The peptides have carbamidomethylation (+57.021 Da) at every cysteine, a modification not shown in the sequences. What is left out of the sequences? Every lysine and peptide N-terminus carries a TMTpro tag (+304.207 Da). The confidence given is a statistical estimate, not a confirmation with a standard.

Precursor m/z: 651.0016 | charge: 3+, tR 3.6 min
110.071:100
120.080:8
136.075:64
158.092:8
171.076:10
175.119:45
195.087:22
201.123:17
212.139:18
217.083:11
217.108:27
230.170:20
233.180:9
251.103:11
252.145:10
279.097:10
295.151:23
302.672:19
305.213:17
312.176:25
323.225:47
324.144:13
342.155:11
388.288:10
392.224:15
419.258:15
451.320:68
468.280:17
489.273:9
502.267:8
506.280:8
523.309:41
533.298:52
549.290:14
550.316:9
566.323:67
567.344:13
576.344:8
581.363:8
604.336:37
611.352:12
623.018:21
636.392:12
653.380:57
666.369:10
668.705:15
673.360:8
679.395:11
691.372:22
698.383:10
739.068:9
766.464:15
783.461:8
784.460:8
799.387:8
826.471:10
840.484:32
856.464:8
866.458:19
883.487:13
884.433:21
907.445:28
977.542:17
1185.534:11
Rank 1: NNASTDYDLSDK
Est. probability: 99%
Also possible: none
Mods: only the fixed ones
Elemental formula: C70[13C]14H133N17[15N]4O31
Theoretical neutral mass: 1949.9827 Da
Precursor mass error: +0.1 ppm
Matched intensity: 30%
Backbone bonds with an ion: 8 of 11
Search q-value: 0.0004
Protein: Large ribosomal subunit protein uL3 (RPL3, P39023)
Residues: 301-312
Protein's organism: Homo sapiens
Observed mass: 1949.983 Da
Order not fixed by the main ion series: T5-D6, Y7-D8, S10-D11
Interpreted peaks: 451.320: y_1; 136.075: imm(Y); 653.380: y_3; 533.298: b_2; 604.336: b_3; 907.445: b_6; 691.372: b_4; 305.213: tag ion; 419.258: b_1; 766.464: y_4; 1185.534: b_8; 576.344: a_3; 673.360: b_4-H2O

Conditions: The sample derives from Homo sapiens. Sample conditions: run type: fraction series; material: spinal cord tissue; extract: high-pH reversed-phase peptide fraction; fraction: 49. Digestion enzyme: trypsin. MS/MS on Orbitrap Astral, fragmentation by HCD.